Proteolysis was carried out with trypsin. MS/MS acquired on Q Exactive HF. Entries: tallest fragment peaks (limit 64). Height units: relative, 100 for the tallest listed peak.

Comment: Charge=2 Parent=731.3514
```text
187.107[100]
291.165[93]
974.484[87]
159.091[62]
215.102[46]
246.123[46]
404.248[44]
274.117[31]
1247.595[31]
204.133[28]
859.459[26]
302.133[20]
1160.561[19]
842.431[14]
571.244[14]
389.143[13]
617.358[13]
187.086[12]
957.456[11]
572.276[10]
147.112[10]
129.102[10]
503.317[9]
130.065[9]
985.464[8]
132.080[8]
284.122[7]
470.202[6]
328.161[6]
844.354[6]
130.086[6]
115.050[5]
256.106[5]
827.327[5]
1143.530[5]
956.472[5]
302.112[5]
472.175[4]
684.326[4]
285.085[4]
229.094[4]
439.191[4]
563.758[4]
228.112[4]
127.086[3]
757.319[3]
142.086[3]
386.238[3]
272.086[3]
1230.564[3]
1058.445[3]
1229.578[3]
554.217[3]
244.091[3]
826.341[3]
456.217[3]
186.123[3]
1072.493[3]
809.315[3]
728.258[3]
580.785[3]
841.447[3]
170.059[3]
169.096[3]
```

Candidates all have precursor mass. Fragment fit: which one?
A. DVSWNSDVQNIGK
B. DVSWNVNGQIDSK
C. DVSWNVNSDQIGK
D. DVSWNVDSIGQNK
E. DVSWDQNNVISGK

DVSWDQNNVISGK, listed as E. Match counts for b and y ions: 8 for A, 7 for B, 8 for C, 7 for D and 14 for E.

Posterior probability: 99%
Assigned peaks:
ion	m/z
y1-H2O	129.102
y1-NH3	130.086
y1	147.112
imm(W)	159.091
y2-H2O	186.123
a2	187.107
y2	204.133
b2	215.102
int NN	229.094
int DQ	244.091
int SW-CO	246.123
int SW-H2O	256.106
int SW	274.117
b3-H2O	284.122
y3	291.165
int WD	302.112
b3	302.133
int NNV	328.161
y4-H2O	386.238
int SWD	389.143
y4	404.248
int QNNV	456.217
b4-H2O	470.202
int DQNN	472.175
y5	503.317
y10-NH3 2+	572.276
y10 2+	580.785
y6	617.358
b7-H2O	827.327
y8-H2O	841.447
y8-NH3	842.431
y8	859.459
y9-H2O	956.472
y9-NH3	957.456
y9	974.484
b9	1058.445
y10-NH3	1143.530
y10	1160.561
y11-H2O	1229.578
y11-NH3	1230.564
y11	1247.595